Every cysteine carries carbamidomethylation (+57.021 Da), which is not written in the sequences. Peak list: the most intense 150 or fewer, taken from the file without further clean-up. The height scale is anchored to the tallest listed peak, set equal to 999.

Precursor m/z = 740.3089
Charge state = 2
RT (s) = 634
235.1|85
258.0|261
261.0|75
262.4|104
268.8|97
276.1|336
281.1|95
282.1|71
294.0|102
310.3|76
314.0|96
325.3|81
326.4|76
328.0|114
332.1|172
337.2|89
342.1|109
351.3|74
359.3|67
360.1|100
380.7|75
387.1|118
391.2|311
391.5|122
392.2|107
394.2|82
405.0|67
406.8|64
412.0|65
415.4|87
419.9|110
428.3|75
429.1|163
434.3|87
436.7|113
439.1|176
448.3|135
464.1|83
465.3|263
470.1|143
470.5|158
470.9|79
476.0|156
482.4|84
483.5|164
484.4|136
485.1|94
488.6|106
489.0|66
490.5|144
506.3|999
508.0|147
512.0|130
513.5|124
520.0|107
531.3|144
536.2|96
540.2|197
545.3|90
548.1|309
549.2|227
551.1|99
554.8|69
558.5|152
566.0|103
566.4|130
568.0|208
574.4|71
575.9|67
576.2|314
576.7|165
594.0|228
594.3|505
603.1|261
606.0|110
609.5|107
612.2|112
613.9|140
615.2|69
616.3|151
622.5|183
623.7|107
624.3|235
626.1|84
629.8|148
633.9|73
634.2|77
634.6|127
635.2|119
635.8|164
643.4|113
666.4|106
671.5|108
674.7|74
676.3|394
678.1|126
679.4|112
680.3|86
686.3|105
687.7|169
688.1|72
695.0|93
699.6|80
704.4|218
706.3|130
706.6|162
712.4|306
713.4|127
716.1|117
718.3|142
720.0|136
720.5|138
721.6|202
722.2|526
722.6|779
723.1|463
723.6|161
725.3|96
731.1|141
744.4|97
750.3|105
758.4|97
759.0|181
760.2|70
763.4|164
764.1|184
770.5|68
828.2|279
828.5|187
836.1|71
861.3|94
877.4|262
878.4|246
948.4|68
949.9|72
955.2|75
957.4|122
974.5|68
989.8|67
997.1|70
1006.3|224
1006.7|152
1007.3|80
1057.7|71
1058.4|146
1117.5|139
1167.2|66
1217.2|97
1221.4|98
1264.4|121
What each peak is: {"328.0": "b3-H2O", "405.0": "y3", "506.3": "y4", "603.1": "b5", "634.2": "y5", "763.4": "y6", "828.2": "b7-H2O", "877.4": "y7", "974.5": "b8", "1006.3": "y8"}
Likeliest peptide: ESEQENEQTTER [very strong, 99%]
Chemical formula: C56H90N18O29
Monoisotopic mass: 1478.6121 Da
Matched intensity: 11%
Bonds covered: 6 of 11
From protein: Cullin-4 (AB1Y20_006268, A0AB34J3N1)
Protein's organism: Prymnesium parvum
Precursor neutral mass: 1478.603 Da
Stretches of unproven order: E1-Q4, T10-R12

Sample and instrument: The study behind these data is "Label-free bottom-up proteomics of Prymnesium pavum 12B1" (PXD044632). The specimen is from Prymnesium parvum. Sample conditions: strain: 12B1; material: lyophilized cell pellet; extract: tryptic peptides (urea/SDS lysate). The proteins underwent trypsin digestion. MS/MS on Orbitrap Fusion, fragmentation by CID. Fragments were measured at unit resolution, so match them within 0.5 m/z.